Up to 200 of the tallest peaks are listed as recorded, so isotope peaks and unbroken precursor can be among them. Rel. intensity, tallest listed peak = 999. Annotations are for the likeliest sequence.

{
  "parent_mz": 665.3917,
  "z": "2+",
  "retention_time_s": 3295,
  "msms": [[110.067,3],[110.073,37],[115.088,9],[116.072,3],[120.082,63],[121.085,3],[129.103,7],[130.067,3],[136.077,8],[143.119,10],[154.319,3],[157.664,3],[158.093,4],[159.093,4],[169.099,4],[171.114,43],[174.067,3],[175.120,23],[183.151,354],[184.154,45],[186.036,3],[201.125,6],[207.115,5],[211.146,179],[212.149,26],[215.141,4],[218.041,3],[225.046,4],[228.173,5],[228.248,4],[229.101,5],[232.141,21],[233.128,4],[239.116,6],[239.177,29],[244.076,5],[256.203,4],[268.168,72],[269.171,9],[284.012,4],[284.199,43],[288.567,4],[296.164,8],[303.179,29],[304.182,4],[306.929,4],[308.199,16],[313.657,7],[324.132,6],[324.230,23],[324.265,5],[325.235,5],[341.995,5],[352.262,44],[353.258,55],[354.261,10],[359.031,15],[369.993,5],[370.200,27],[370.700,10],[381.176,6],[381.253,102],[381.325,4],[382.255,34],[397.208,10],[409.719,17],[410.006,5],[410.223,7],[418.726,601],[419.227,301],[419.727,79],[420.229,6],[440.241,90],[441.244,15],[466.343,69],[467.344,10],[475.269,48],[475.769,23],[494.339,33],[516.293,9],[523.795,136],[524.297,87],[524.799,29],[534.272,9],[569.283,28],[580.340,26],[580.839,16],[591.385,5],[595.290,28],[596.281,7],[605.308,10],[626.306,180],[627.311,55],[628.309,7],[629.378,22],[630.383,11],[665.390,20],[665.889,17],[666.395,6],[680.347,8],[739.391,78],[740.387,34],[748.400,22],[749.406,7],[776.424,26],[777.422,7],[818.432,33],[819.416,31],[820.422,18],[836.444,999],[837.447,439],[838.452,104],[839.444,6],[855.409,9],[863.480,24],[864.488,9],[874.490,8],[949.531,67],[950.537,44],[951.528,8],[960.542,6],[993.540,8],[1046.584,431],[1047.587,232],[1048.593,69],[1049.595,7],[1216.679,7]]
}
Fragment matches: 175.120 -> y1+ +R, 232.141 -> y2+ +G, 303.179 -> y3+ +A, 440.241 -> y4+ +H, 569.283 -> y5+ +E, 626.306 -> y6+ +G, 313.657 -> y6++, 739.391 -> y7+ +L, 370.200 -> y7++, 836.444 -> y8+ +P, 418.726 -> y8++, 949.531 -> y9+ +L, 475.269 -> y9++, 1046.584 -> y10+ +P, 523.795 -> y10++, 580.340 -> y11++ +L, 1216.679 -> y12+ +G, 171.114 -> b2+ +LG, 284.199 -> b3+ +L, 381.253 -> b4+ +P, 494.339 -> b5+ +L, 158.093 -> y1-NH3+, 818.432 -> y8-H2O+, 819.416 -> y8-NH3+, 409.719 -> y8-H2O++, 143.119 -> a2+, 256.203 -> a3+, 353.258 -> a4+, 466.343 -> a5+, 665.390 -> p++, 183.151 -> int(LP-CO), 211.146 -> int(LP), 268.168 -> int(GLP), 308.199 -> int(PLP), 324.132 -> int(GEH), 324.230 -> int(LPL), 397.208 -> int(PLGE), 534.272 -> int(PLGEH), 605.308 -> int(PLGEHA), 110.073 -> immonium H, 184.154 -> int(LP-CO) isotope, 212.149 -> int(LP) isotope, 269.171 -> int(GLP) isotope, 304.182 -> y3+ isotope, 325.235 -> int(LPL) isotope, 354.261 -> a4+ isotope, 370.700 -> y7++ isotope, 382.255 -> b4+ isotope, 410.223 -> y8-H2O++ isotope, 419.227 -> y8++ isotope, 419.727 -> y8++ 2nd isotope, 420.229 -> y8++ 3rd isotope, 441.244 -> y4+ isotope, 467.344 -> a5+ isotope, 475.769 -> y9++ isotope, 524.297 -> y10++ isotope, 524.799 -> y10++ 2nd isotope, 580.839 -> y11++ isotope, 627.311 -> y6+ isotope, 628.309 -> y6+ 2nd isotope, 665.889 -> p++ isotope, 666.395 -> p++ 2nd isotope, 820.422 -> y8-NH3+ isotope, 837.447 -> y8+ isotope, 838.452 -> y8+ 2nd isotope, 950.537 -> y9+ isotope, 1047.587 -> y10+ isotope, 1048.593 -> y10+ 2nd isotope, 1049.595 -> y10+ 3rd isotope
Likeliest peptide: LGLPLPLGEHAGR
ID confidence: 0.99
Mods: none; Matched intensity: 91%; Protein's organism: Homo sapiens; Precursor neutral mass: 1328.769 Da; Residues the ladder does not order: none

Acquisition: The material is from Homo sapiens. The method of fragmentation was HCD.